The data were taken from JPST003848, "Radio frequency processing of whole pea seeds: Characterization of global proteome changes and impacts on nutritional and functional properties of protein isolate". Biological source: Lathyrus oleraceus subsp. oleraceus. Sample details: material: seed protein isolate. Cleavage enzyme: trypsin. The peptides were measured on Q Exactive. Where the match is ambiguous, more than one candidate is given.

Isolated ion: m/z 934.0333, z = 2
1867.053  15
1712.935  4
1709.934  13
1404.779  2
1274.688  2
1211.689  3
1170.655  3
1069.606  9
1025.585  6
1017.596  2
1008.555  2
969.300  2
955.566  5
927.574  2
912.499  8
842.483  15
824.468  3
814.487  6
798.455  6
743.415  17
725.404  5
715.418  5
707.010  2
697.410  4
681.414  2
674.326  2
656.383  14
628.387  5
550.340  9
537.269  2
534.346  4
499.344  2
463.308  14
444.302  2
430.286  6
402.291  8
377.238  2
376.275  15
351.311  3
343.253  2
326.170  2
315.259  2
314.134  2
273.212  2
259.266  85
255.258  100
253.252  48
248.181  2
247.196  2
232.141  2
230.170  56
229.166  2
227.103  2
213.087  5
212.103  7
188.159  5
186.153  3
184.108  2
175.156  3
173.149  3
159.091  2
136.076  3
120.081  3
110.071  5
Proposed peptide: [+229.1629]-K[+72.0211]PESVLNTFSSK[+229.1629]
Confidence: 75%
Measured neutral mass: 1866.052 Da
Identified fragments: whole tag = 230.170, b4 = 743.415, prec = 1867.053, y1 = 376.275, b5 = 842.483, b3 = 656.383, y2 = 463.308, b7 = 1069.606, y3 = 550.340, a1 = 402.291, y6 = 912.499, y7 = 1025.585, y5 = 798.455, a5 = 814.487, b1 = 430.286, a4 = 715.418, b4-H2O = 725.404, b6 = 955.566, a3 = 628.387, y4 = 697.410, b5-H2O = 824.468, b8 = 1170.655, y9 = 1211.689, F immonium = 120.081, a2 = 499.344, y7-NH3 = 1008.555, a6 = 927.574, internal PES = 314.134